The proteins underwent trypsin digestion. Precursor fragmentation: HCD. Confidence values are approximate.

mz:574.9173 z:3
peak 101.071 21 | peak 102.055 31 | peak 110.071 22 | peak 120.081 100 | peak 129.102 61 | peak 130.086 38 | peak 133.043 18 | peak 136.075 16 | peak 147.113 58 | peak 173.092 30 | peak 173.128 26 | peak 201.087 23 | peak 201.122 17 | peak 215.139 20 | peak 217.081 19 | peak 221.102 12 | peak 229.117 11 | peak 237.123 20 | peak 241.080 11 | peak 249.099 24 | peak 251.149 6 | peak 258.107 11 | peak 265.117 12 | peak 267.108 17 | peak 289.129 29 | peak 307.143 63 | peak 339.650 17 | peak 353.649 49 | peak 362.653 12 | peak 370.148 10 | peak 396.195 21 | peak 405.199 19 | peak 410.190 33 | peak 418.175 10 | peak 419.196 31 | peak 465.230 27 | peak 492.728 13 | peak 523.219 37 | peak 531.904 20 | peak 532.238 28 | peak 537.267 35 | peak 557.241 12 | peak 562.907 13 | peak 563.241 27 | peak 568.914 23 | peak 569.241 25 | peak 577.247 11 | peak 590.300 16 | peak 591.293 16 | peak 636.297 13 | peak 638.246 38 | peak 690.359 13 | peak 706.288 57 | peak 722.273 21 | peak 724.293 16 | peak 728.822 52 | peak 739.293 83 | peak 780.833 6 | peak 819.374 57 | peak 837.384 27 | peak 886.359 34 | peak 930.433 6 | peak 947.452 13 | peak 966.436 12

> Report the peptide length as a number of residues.
It contains 14 residues.

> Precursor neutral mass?
A neutral mass of 1721.730 Da follows from (m/z − 1.00728) × 3.

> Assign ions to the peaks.
y1 at 147.113, y2 at 307.143, y4 at 523.219, y5 at 638.246, y6 at 739.293, y6^2+ at 370.148, y7 at 886.359, y12^2+ at 728.822, y13^3+ at 531.904, b2 at 267.108, b6 at 724.293, b6^2+ at 362.653, b7 at 837.384, b7^2+ at 419.196, b8^2+ at 492.728, y1-18 at 129.102, y1-17 at 130.086, y3-18 at 418.175, b2-18 at 249.099, b5-18 at 577.247, b5-18^2+ at 289.129, b6-18 at 706.288, b6-18^2+ at 353.649, b7-18 at 819.374, b7-18^2+ at 410.190, b8-18 at 966.436, a1 at 102.055, precursor-18^3+ at 568.914, precursor-17^3+ at 569.241, int TD at 217.081, imm(H) at 110.071, imm(F) at 120.081, imm(C(cam)) at 133.043, y13^3+ 13C at 532.238

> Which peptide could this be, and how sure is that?
EHGRN[+0.9840]ELFTDSEC[+57.0215]K
Estimated probability: 99%